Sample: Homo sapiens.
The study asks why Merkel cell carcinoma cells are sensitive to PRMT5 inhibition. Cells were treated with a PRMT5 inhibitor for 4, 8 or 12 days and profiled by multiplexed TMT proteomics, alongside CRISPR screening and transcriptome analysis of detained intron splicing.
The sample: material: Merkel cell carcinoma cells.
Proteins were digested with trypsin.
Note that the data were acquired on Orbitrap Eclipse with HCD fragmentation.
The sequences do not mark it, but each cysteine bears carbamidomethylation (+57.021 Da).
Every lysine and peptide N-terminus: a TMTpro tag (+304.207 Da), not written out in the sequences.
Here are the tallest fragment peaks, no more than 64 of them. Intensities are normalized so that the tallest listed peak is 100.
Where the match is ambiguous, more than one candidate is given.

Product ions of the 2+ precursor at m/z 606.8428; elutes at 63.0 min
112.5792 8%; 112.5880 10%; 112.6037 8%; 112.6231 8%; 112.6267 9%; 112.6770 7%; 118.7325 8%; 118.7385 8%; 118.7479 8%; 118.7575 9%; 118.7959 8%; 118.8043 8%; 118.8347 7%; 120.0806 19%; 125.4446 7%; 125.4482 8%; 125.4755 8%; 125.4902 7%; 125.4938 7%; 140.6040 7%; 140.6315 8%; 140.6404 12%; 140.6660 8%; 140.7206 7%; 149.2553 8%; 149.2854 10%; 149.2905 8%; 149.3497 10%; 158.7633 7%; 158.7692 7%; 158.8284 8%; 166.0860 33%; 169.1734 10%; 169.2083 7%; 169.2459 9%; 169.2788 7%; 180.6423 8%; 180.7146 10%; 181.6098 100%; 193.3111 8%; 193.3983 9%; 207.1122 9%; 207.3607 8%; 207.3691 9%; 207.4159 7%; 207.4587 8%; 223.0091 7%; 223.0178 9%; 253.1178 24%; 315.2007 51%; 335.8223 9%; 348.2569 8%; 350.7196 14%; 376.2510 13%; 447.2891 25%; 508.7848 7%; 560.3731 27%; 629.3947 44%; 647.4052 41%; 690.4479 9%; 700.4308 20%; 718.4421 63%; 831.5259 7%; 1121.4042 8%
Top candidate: AALSALESF, confident
PTMs: only the fixed ones; Formula: C49[13C]7H90N10[15N]2O17; Monoisotopic mass: 1211.6722 Da; Error: -1.0 ppm; Matched intensity: 38%; Bonds covered: 8 of 8; Neutral mass: 1211.671 Da; Peptide ends: one end was not made by the enzyme
Annotation: 120.0806 F immonium; 166.0860 y1; 253.1178 y2; 348.2569 a1; 376.2510 b1; 447.2891 b2; 560.3731 b3; 629.3947 b4-H2O; 647.4052 b4; 690.4479 a5; 700.4308 b5-H2O; 718.4421 b5; 831.5259 b6